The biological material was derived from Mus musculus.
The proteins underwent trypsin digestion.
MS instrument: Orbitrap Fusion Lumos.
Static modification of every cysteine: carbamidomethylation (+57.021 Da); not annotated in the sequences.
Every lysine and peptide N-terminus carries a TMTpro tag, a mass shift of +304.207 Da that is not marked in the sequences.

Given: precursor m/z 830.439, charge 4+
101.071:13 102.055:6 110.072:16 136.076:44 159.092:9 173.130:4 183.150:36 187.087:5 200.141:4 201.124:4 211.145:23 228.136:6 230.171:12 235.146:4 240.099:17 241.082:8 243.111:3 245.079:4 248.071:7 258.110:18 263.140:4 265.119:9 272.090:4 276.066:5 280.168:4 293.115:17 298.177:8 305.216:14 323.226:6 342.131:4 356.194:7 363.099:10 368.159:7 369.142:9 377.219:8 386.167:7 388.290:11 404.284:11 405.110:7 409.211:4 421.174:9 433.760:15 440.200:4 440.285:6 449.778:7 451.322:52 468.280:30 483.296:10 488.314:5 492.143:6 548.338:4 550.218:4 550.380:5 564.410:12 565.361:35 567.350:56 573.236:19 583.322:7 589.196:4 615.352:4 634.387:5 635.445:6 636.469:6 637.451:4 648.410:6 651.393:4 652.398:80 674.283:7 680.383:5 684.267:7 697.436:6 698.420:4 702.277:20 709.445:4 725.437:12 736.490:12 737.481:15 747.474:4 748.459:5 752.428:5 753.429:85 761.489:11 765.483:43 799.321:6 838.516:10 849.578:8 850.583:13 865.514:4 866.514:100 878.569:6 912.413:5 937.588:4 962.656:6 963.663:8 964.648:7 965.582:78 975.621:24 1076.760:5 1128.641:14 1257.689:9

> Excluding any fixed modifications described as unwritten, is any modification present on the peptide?
No, nothing to report.

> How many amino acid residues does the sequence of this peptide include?
22 residues.

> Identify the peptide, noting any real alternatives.
YVWLVYEQEQPLSCDEPILSNK (almost certain)

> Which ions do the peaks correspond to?
101.071 [imm(Q)], 102.055 [imm(E)], 136.076 [imm(Y)], 159.092 [imm(W)], 173.130 [internal LS-CO], 183.150 [internal PL-CO], 201.124 [internal LS], 211.145 [internal PL], 235.146 [internal VY-CO], 240.099 [internal EQ-H2O], 245.079 [internal DE], 248.071 [internal SC], 258.110 [internal EQ], 263.140 [internal VY], 265.119 [internal YE-CO], 276.066 [internal CD], 280.168 [internal PLS-H2O], 293.115 [internal YE], 298.177 [internal PLS], 305.216 [whole tag], 342.131 [internal DEP], 363.099 [internal SCD], 368.159 [internal QEQ-H2O], 386.167 [internal QEQ], 405.110 [internal CDE], 421.174 [internal YEQ], 440.285 [a1], 451.322 [y1], 468.280 [b1], 488.314 [y6 2+], 492.143 [internal SCDE], 548.338 [y2-NH3], 550.218 [internal YEQE], 565.361 [y2], 567.350 [b2], 573.236 [internal PLSCD], 634.387 [y3-H2O], 652.398 [y3], 702.277 [internal PLSCDE], 725.437 [a3], 747.474 [y4-H2O], 748.459 [y4-NH3], 753.429 [b3], 765.483 [y4], 838.516 [a4], 866.514 [b4], 878.569 [y5], 937.588 [a5], 965.582 [b5], 975.621 [y6], 1128.641 [b6], 1257.689 [b7]